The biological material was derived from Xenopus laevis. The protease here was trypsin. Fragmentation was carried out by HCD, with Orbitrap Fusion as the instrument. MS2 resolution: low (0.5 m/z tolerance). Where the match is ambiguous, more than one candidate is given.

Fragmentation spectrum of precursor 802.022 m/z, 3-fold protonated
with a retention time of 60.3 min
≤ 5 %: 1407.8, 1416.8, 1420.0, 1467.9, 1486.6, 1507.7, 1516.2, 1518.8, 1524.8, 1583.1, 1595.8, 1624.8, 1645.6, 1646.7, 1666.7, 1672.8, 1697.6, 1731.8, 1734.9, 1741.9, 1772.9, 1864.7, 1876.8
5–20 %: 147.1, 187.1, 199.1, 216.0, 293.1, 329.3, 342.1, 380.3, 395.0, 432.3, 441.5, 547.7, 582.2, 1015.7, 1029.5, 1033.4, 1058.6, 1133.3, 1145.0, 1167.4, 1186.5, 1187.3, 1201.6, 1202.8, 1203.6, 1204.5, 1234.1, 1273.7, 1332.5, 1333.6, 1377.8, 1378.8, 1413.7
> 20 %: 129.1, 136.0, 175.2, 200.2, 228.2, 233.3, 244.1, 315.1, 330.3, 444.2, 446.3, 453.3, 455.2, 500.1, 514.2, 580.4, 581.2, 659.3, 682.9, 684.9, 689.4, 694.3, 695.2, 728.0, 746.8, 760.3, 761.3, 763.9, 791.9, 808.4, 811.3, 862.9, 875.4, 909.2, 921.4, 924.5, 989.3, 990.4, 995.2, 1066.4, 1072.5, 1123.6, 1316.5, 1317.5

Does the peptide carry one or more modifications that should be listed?
No, nothing to report.

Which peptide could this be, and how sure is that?
1. HEWQINTYEDVNDPCNLADK, almost certain

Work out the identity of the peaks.
y1+ at 147.1, y4+ at 446.3, y7+ at 760.3, y8+ at 875.4, y9+ at 989.3, y11+ at 1203.6, y12+ at 1332.5, b3+ at 453.3, b4+ at 581.2, b5+ at 694.3, b6+ at 808.4, b7++ at 455.2, b8+ at 1072.5, b9+ at 1201.6, b10+ at 1316.5, y1-H2O+ at 129.1, y2-H2O+ at 244.1, y3-H2O+ at 315.1, immonium Y at 136.0, b5+ isotope at 695.2, y7+ isotope at 761.3, y9+ isotope at 990.4, y11+ isotope at 1204.5, b10+ isotope at 1317.5, y12+ isotope at 1333.6

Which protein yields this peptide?
Cofilin-1-A (cfl1-a, P45695), residues 133 to 152 (not unique: other genes encoding it, 2).